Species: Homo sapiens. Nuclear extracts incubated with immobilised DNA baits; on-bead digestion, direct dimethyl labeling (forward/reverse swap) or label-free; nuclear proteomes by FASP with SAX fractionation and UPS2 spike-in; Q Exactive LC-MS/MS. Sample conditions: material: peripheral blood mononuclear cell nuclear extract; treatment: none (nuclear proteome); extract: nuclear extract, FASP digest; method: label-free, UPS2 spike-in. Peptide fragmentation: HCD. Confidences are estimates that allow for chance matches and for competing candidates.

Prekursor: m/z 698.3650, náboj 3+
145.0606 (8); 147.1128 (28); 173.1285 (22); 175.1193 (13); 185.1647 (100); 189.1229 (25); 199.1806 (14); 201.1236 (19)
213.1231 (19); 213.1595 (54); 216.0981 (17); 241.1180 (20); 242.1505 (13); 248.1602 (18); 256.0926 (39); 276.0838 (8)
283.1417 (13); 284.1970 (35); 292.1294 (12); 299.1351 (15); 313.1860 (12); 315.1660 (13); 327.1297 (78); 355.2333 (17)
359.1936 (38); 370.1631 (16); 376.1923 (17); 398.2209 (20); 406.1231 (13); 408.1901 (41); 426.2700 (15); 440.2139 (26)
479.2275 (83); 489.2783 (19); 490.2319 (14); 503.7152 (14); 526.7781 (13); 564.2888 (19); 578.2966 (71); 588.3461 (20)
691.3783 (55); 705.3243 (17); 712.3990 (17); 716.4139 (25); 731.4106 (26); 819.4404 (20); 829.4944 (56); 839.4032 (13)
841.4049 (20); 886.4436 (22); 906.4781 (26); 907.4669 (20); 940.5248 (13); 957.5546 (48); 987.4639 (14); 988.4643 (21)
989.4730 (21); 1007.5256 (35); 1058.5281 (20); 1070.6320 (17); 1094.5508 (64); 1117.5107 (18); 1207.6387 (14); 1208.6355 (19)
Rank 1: VIAAATQC[Carbamidomethyl]ALSTSQLVAC[Carbamidomethyl]TK (confident)
Modified residues: carbamidomethylation on C8 and carbamidomethylation on C18
Share of listed intensity explained: 48%
Bond coverage: 15 of 19
Protein: Talin-1 (TLN1, Q9Y490)
Position in protein: 702-721
Organism: Homo sapiens
Stretches of unproven order: V1-I2, T6-A9
Fragment ions: 147.1128 -> y_1, 173.1285 -> int(LS-CO), 185.1647 -> a_2, 201.1236 -> int(LS), 213.1595 -> b_2, 216.0981 -> int(SQ), 242.1505 -> int(QL), 248.1602 -> y_2, 284.1970 -> b_3, 315.1660 -> int(AAAT), 355.2333 -> b_4, 408.1901 -> y_3, 426.2700 -> b_5, 479.2275 -> y_4, 578.2966 -> y_5, 691.3783 -> y_6, 819.4404 -> y_7, 886.4436 -> b_9, 906.4781 -> y_8, 1007.5256 -> y_9, 1094.5508 -> y_10, 1207.6387 -> y_11, 1208.6355 -> y_11+i